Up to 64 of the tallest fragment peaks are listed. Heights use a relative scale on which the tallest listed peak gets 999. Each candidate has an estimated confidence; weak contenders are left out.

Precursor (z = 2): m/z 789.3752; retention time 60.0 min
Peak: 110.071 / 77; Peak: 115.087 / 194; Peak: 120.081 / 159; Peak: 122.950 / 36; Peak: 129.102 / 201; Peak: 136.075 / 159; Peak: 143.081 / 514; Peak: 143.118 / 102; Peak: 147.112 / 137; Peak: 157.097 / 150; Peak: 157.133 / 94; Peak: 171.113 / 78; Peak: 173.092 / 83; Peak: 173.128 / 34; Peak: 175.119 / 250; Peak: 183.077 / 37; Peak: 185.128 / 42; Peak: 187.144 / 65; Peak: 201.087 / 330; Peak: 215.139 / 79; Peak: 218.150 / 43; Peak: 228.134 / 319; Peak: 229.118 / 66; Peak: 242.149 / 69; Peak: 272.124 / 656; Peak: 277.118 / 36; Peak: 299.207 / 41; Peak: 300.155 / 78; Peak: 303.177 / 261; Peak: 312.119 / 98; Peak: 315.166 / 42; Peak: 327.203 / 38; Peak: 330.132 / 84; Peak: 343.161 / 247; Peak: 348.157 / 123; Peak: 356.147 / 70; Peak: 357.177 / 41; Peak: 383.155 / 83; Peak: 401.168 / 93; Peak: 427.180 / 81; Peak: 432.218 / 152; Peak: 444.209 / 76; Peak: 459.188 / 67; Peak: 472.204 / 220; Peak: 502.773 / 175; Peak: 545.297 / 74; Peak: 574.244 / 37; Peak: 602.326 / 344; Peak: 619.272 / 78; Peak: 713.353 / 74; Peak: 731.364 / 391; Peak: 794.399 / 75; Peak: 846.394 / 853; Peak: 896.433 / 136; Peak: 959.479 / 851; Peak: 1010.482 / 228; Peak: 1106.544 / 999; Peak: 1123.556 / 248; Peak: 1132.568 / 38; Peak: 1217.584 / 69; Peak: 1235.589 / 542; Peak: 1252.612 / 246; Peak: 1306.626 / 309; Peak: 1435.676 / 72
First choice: AAEAEFLDEGLEGAR
Conf.: high, 99%
Modifications: none
Formula: C67H104N18O26
Monoisotopic mass: 1576.7369 Da
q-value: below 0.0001
From protein: Transcriptional regulator, TetR family (Pden_0232, A1AYK2)
Location: 45-59
Organism: Paracoccus denitrificans
Measured neutral mass: 1576.736 Da
Stretches of unproven order: G10-L11, G13-A14
Ion assignments:
175.119 y1
303.177 y3
432.218 y4
602.326 y6
731.364 y7
846.394 y8
959.479 y9
1106.544 y10
1235.589 y11
1306.626 y12
1435.676 y13
143.081 b2
272.124 b3
343.161 b4
472.204 b5
619.272 b6
713.353 y7-18
1217.584 y11-18
115.087 a2
315.166 a4
444.209 a5
143.118 int(GL-28)
171.113 int(GL)
173.092 int(AE-28)
183.077 int(AE-18)
201.087 int(AE)
229.118 int(LD)
277.118 int(EF)
300.155 int(EGL)
312.119 int(EAE-18)
330.132 int(EAE)
348.157 int(AEF)
357.177 int(GLEG)
401.168 int(AEAE)
120.081 imm F

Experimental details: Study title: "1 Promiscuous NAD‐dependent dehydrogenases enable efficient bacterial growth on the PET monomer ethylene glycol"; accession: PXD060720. Sampled organism(s): Paracoccus denitrificans SD1. Sample conditions: material: cells. The digest was prepared with trypsin. The spectra come from Orbitrap Exploris 480, and fragmentation was by HCD.